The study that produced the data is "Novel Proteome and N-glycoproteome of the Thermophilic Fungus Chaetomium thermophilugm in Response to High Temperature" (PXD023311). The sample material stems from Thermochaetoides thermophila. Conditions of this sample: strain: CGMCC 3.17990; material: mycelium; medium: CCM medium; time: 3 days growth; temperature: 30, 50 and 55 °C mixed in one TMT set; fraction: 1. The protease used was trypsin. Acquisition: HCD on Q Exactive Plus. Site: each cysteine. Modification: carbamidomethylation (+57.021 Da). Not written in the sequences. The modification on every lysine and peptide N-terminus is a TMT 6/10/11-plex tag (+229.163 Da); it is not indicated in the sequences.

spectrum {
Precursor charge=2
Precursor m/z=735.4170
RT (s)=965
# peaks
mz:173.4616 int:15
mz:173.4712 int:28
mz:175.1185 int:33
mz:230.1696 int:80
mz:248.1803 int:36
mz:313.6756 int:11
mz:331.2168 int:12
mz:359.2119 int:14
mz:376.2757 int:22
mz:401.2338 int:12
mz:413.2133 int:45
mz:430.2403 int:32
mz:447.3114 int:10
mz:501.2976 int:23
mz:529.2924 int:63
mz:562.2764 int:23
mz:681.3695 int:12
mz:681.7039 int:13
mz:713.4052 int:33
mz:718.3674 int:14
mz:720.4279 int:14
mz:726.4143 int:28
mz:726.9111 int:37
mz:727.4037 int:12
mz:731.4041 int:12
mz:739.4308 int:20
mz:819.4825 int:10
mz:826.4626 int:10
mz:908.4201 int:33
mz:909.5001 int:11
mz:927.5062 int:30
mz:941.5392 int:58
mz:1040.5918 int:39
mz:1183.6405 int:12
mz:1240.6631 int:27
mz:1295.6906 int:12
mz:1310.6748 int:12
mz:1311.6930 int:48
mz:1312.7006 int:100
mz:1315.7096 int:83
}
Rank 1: GGGQPLSTLPGTR
P(correct): 99%
Next best: n/a
PTMs: only the fixed ones; Elemental formula: C60[13C]4H109N18[15N]O20; Calculated mass: 1468.8201 Da; Precursor error: -0.4 ppm; Intensity explained: 48%; Backbone bonds with an ion: 8 of 12; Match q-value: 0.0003; Protein's organism: Chaetomium thermophilum; Measured neutral mass: 1468.819 Da; Order not fixed by the main ion series: P5-L6, P10-T12
Peak identities: 175.12 y1 +R, 430.24 y4 +PGT, 731.40 y7 +STL, 941.54 y9 +PL, 1183.64 y12 +GGQ, 401.23 b3 +GGG, 529.29 b4 +Q, 739.43 b6 +PL, 826.46 b7 +S, 927.51 b8 +T, 1040.59 b9 +L, 413.21 y4-NH3, 909.50 b8-H2O, 501.30 a4, 726.41 precursor-H2O++, 230.17 cleaved tag, 726.91 precursor-H2O++ 13C